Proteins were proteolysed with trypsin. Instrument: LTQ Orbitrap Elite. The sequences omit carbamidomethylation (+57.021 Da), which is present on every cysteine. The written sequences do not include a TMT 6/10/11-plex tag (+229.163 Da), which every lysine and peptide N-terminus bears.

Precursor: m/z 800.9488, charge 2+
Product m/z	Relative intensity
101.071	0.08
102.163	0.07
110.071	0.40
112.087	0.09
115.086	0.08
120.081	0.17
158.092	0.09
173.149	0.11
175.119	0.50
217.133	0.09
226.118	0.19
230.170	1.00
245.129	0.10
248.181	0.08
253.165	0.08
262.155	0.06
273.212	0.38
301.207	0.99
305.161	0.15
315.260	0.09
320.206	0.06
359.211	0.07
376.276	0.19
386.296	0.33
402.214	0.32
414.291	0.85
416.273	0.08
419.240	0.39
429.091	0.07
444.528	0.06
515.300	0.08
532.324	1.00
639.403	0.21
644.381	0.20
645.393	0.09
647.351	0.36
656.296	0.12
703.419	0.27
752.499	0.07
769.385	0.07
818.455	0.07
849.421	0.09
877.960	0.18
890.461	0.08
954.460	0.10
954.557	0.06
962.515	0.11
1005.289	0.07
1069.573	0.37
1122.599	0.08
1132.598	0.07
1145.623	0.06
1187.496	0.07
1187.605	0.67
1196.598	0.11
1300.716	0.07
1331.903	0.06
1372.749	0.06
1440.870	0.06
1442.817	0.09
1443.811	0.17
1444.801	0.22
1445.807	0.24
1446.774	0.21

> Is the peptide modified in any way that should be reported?
No modifications to list.

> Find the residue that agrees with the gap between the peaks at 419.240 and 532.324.
They sit 113.084 apart, and that matches leucine or isoleucine (L/I) (residue mass 113.084).

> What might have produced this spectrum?
ALPQLSDDIPFR - very high

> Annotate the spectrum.
101.071 (immonium Q), 112.087 (immonium R-NH3), 120.081 (immonium F), 158.092 (y1-NH3+), 175.119 (y1+), 217.133 (int. PF-CO), 226.118 (int. PQ), 230.170 (tag ion), 245.129 (int. PF), 273.212 (a1+), 301.207 (b1+), 305.161 (y2-NH3+), 386.296 (a2+), 402.214 (y3-NH3+), 414.291 (b2+), 419.240 (y3+), 515.300 (y4-NH3+), 532.324 (y4+), 639.403 (b4+), 647.351 (y5+), 1069.573 (b8+), 1187.605 (y10+)

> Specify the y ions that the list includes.
y1, y3, y4, y5 and y10.

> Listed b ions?
b1, b2, b4 and b8.